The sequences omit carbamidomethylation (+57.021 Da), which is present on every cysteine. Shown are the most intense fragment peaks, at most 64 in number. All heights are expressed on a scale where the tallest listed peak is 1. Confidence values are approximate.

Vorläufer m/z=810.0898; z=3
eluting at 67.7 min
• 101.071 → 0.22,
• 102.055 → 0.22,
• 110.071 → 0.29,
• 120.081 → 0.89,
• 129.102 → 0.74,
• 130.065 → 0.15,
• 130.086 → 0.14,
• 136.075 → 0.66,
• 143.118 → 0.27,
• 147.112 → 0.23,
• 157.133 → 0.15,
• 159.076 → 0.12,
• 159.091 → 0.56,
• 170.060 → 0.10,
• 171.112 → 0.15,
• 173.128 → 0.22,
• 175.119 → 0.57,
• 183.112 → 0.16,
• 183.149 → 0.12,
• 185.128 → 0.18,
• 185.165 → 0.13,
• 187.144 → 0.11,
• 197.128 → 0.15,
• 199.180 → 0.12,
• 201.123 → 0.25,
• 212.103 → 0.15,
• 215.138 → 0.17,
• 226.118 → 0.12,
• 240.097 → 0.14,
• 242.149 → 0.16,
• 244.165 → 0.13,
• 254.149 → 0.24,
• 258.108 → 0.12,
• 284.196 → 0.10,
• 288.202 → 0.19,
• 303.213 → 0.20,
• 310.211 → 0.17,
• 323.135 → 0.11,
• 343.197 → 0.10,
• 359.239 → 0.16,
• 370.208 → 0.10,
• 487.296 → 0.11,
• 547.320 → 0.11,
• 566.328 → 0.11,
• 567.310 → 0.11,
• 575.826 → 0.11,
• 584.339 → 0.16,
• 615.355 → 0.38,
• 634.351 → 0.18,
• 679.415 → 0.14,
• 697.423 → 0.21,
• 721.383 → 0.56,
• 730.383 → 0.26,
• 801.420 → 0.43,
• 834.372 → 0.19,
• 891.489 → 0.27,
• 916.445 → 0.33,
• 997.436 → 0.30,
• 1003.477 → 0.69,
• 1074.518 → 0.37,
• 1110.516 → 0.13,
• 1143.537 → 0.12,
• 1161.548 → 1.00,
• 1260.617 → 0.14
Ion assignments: 175.119 -> y1 | 288.202 -> y2 | 359.239 -> y3 | 487.296 -> y4 | 615.355 -> y5 | 730.383 -> y6 | 801.420 -> y7 | 916.445 -> y8 | 1003.477 -> y9 | 1074.518 -> y10 | 1161.548 -> y11 | 1260.617 -> y12 | 215.138 -> b2 | 584.339 -> b5 | 697.423 -> b6 | 1143.537 -> y11-H2O | 197.128 -> b2-H2O | 310.211 -> b3-H2O | 566.328 -> b5-H2O | 567.310 -> b5-NH3 | 679.415 -> b6-H2O | 187.144 -> a2 | 343.197 -> internal TIQ | 370.208 -> internal IQQ | 101.071 -> imm(Q) | 102.055 -> imm(E)
Potential peptides:
#1 LTIQQLLEQTVSASDADQQALR 99%
PTMs: none
Formula: C102H174N30O38
Precursor mass error: -5.3 ppm
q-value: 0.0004
Protein match: Inter-alpha-trypsin inhibitor heavy chain H4 (ITIH4, Q14624)
Residues: 551-572
Species: Homo sapiens
Precursor neutral mass: 2427.248 Da
Stretches of unproven order: L1-T2, I3-Q5, L7-T10

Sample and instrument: The study covers Homo sapiens and Mycobacterium tuberculosis H37Rv. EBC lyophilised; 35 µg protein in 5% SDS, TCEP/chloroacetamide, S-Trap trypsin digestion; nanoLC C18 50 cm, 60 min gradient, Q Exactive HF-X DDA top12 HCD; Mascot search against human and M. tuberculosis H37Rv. Conditions of this sample: material: exhaled breath condensate; extract: total protein, trypsin digest. Enzyme: trypsin. Acquisition instrument: Q Exactive HF-X.